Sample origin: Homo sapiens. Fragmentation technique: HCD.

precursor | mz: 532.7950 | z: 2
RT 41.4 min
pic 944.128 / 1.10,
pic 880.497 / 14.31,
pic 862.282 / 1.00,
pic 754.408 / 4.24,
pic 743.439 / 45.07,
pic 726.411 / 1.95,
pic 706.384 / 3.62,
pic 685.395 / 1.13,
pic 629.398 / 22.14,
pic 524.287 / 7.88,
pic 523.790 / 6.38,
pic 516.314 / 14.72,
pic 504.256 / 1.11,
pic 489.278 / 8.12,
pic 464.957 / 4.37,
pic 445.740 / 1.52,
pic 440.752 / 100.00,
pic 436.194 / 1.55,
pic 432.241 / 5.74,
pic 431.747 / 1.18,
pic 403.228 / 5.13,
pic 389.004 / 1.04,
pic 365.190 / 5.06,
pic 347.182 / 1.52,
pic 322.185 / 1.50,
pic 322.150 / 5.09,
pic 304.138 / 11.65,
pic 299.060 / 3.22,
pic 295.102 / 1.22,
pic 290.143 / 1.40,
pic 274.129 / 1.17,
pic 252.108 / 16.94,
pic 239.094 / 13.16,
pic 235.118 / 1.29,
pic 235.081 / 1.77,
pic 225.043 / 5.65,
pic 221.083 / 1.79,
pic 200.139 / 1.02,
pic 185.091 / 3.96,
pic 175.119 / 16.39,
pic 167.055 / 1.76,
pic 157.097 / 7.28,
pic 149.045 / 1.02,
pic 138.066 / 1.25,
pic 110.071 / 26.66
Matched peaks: y1 = 175.119; y2 = 290.143; y3 = 403.228; y4 = 516.314; y5 = 629.398; y6 = 743.439; y7 = 880.497; y7²⁺ = 440.752; y8²⁺ = 489.278; b2 = 185.091; b3 = 322.150; b4 = 436.194; b8²⁺ = 445.740; y6-NH3 = 726.411; y7-H2O²⁺ = 431.747; y7-NH3²⁺ = 432.241; b3-H2O = 304.138; a2 = 157.097; precursor-H2O²⁺ = 523.790; precursor-NH3²⁺ = 524.287; int PH = 235.118; int HN = 252.108; int HNI = 365.190; H immonium = 110.071
Top hit: SPHNILLDR 99%
Calculated mass: 1063.5774 Da | Error: -1.9 ppm | Share of listed intensity explained: 86% | Backbone bonds with an ion: 8 of 8 | Neutral mass: 1063.575 Da | Order taken from the database: none